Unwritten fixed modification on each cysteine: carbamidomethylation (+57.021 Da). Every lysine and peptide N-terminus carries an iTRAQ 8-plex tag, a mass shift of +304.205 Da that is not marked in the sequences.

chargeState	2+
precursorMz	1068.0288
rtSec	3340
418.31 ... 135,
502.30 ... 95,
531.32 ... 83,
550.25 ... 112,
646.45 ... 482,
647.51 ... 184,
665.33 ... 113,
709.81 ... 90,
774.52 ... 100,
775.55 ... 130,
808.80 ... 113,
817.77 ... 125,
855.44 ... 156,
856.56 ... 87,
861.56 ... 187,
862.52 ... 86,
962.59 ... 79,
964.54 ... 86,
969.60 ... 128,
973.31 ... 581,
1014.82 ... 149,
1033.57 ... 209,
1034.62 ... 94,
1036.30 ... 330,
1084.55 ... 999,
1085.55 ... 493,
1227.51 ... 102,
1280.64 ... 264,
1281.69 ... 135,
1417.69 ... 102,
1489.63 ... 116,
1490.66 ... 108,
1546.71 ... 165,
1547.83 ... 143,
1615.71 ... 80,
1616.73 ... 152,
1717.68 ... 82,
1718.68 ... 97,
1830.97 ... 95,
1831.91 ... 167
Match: LLDEGHDPVHESPVDTA (confidence 99%)
Formula: C85[13C]7H143N24[15N]O33; Explained intensity: 71%; Cleavages seen: 11 of 16; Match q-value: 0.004; Measured neutral mass: 2134.043 Da; Residues whose order the peaks leave open: G5-H6, P8-V9, P13-D15, T16-A17
Peak assignments: 418.31 b1, 502.30 y5, 531.32 b2, 646.45 b3, 647.51 b3+i, 775.55 b4, 855.44 y8, 856.56 y8+i, 969.60 b6, 973.31 b15^2, 1033.57 y10-H2O, 1034.62 y10-H2O+i, 1084.55 b7, 1085.55 b7+i, 1280.64 b9, 1281.69 b9+i, 1417.69 b10, 1489.63 y14, 1490.66 y14+i, 1546.71 b11, 1547.83 b11+i, 1615.71 b12-H2O, 1717.68 y16, 1718.68 y16+i

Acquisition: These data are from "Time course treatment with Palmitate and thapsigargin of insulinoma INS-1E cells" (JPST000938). Taxon: Rattus rattus. The sample: material: INS-1E insulinoma cells; strain: INS-1E. Protease: trypsin. The spectra come from LTQ Orbitrap Velos, and fragmentation was by CID. Fragment m/z values are accurate only to about 0.5.